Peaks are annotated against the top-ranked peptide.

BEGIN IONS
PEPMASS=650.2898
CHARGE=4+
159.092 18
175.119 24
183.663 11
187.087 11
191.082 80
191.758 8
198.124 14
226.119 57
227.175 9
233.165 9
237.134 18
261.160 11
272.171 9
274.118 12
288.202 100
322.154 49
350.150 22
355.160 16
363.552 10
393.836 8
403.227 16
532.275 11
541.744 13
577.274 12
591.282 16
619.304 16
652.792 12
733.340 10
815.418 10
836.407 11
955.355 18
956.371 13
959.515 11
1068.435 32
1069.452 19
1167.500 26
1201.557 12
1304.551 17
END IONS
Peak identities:
175.12,y(1) +R
288.20,y(2) +I
403.23,y(3) +D
532.28,y(4) +E
619.30,y(5) +S
733.34,y(6) +N
955.36,y(7) +C(+119.00)
1068.44,y(8) +L
1167.50,y(9) +V
1304.55,y(10) +H
652.79,y(10)^2
350.15,b(2) +YW
322.15,a(2)
198.12,internal PQ-CO
226.12,internal PQ
237.13,internal VH
355.16,internal PQE
159.09,imm. W
Peptide: YWPQEAGEYAVHVLC(+119.00)NSEDIR
ID confidence: 0.90
Modified residues: cysteinylation on C15; Molecular formula: C113H164N30O37S2; Cleavages seen: 11 of 20; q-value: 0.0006; Taxon: Homo sapiens

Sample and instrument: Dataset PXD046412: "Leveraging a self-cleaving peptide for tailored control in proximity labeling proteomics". Sample source (organism): Homo sapiens. The digest was prepared with trypsin. Instrument | Q Exactive HF. The software merged each recognised isotope cluster into one peak at charge 1.